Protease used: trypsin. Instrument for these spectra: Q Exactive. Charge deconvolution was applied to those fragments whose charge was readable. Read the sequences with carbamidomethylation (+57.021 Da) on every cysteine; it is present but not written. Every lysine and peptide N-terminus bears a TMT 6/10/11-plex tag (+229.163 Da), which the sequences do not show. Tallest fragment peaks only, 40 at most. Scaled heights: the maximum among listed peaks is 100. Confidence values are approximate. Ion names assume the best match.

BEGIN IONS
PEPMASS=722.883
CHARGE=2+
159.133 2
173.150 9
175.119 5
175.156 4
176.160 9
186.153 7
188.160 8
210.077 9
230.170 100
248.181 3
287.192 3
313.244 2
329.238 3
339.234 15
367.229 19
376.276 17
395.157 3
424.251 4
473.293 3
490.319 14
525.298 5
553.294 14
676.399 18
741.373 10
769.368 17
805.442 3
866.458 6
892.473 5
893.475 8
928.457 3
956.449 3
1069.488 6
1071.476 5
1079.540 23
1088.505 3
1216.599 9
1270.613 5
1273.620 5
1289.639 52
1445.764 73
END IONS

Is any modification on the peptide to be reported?
No modification to report.

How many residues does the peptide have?
Residue count: 8.

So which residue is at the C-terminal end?
It is lysine (K).

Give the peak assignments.
y(1) +K (376.28); y(2) +N (490.32); y(3) +W (676.40); y(4) +E (805.44); y(5) +S (892.47); b(1) +H (367.23); b(2) +G (424.25); b(3) +E (553.29); b(5) +SE (769.37); b(7) +WN (1069.49); y(2)-NH3 (473.29); a(1) (339.23); a(3) (525.30); a(5) (741.37); cleaved tag (230.17)

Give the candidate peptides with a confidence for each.
HGESEWNK
ID confidence: very strong, 99%
Runners-up: none found

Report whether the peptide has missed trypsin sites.
It has none.

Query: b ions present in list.
b1, b2, b3, b5 and b7.

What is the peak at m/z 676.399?
The signal at m/z 676.399 is annotated y(3): the last 3 residues (WNK), charge 1+.